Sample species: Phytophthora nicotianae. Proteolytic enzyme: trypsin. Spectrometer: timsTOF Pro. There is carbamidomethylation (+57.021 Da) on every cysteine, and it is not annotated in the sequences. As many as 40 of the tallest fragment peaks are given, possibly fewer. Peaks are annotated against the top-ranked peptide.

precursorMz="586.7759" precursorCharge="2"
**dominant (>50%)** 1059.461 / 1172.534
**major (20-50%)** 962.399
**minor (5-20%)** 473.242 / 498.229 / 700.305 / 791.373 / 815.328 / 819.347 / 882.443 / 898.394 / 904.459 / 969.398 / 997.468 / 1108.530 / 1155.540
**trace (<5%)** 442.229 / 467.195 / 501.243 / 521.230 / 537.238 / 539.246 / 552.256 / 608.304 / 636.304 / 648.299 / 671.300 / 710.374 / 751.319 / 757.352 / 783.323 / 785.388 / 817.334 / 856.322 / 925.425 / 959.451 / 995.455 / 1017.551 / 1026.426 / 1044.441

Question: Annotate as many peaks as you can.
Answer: b4 = 473.242; y9-H2O++ = 521.230; y5 = 537.238; b5 = 636.304; y6 = 700.305; y7 = 815.328; y8-CH4SO = 898.394; y8 = 962.399; b8 = 969.398; y9-CH4SO = 995.455; b9 = 1026.426; y9 = 1059.461; parent = 1172.534

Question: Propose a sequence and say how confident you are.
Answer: LPFDYAM[Oxidation]DGK
Posterior probability: 0.90
Competing matches: none found

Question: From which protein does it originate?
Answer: Ankyrin-2 (AM587_10008838, W2ISL3), residues 138 to 147.